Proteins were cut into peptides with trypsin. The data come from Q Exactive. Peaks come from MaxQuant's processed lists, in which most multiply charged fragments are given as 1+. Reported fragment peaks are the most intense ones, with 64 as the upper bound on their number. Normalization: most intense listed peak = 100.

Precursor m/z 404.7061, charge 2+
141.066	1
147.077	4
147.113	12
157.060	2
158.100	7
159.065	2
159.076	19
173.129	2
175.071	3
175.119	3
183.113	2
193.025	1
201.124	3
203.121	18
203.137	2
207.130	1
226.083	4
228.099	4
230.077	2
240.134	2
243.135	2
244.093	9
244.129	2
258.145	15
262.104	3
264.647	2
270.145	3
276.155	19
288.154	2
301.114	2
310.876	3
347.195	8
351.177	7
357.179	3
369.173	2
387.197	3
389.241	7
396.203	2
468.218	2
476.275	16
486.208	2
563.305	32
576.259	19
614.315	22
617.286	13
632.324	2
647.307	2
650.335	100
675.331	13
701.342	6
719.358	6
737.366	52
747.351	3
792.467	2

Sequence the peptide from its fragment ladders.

Taking the precursor at m/z 404.7061 with its charge of 2+, we get a neutral mass of 807.398 Da.

y series, read from the C-terminus, beginning at water plus a proton (19.018):
y1 147.113: +128.095 = K
y2 276.155: +129.042 = E
y3 389.241: +113.086 = L/I
y4 476.275: +87.034 = S
y5 563.305: +87.030 = S
y6 650.335: +87.030 = S
y7 737.366: +87.031 = S
Gap from the last y ion to MH+: 71.04 = A

Record: peptide ASSSSLEK, matched; mass 807.397 Da, calculated. Caveat: nothing in these steps tells L from I.

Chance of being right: 99%
Labelled peaks:
- b2-H2O, 141.066
- int(SS-CO), 147.077
- y1, 147.113
- int(SS-H2O), 157.060
- b2, 159.076
- int(SL-CO), 173.129
- int(SS), 175.071
- int(SL-H2O), 183.113
- int(SL), 201.124
- b3-H2O, 228.099
- int(LE), 243.135
- int(SSS-H2O), 244.093
- y2-H2O, 258.145
- int(SSS), 262.104
- int(SSL-H2O), 270.145
- y2, 276.155
- int(SSL), 288.154
- y3, 389.241
- y4, 476.275
- y5, 563.305
- y6-H2O, 632.324
- y6, 650.335
- y7-H2O, 719.358
- y7, 737.366